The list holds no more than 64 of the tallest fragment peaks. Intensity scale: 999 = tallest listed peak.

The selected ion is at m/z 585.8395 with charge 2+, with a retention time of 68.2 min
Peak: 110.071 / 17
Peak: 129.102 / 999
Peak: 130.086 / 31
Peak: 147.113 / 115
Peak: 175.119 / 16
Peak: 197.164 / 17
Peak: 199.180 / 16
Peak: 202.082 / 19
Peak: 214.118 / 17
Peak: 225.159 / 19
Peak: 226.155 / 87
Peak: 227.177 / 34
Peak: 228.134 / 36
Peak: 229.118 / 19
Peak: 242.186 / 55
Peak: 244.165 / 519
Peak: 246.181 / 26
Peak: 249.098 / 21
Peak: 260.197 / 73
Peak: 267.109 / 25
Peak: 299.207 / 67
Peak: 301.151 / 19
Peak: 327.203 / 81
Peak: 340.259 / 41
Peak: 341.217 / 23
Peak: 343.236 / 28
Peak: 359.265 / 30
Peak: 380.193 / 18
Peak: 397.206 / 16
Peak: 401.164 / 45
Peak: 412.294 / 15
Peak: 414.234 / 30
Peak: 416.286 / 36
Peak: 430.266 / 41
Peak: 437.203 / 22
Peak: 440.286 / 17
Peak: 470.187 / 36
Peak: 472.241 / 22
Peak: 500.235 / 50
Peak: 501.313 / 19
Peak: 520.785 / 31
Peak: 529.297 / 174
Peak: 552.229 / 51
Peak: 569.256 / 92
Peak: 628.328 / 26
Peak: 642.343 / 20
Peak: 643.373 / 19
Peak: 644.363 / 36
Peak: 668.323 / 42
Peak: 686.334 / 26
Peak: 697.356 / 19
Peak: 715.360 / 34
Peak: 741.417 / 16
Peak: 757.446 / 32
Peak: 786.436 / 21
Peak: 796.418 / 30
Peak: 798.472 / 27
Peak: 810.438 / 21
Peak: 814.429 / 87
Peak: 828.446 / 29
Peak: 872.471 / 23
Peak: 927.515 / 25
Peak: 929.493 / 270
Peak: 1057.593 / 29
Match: IKGDIDVSVPK, 99%
Mass error: -1.0 ppm; Bond coverage: 10 of 10; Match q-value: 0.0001; From protein: AHNAK nucleoprotein (Ahnak, E9Q616); Location: 2310-2320; Observed mass: 1169.664 Da
Annotation:
* 129.102 = y1-H2O+
* 244.165 = y2+
* 929.493 = y9+
* 529.297 = y10++
* 147.113 = y1+
* 226.155 = y2-H2O+
* 299.207 = b3+
* 242.186 = b2+
* 401.164 = int. GDID
* 430.266 = y4+
* 644.363 = y6+
* 757.446 = y7+
* 130.086 = y1-NH3+
* 520.785 = y10-NH3++
* 414.234 = b4+
* 828.446 = b8+
* 1057.593 = y10+
* 343.236 = y3+
* 927.515 = b9+
* 872.471 = y8+
* 810.438 = b8-H2O+
* 642.343 = b6+
* 225.159 = b2-NH3+
* 229.118 = int. DI
* 301.151 = int. KGD
* 741.417 = b7+
* 397.206 = b4-NH3+

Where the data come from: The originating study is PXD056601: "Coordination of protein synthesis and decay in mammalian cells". Taxonomy: Mus musculus. Proteolysis: trypsin. Mass spectrometer Orbitrap Exploris 480, fragmentation HCD.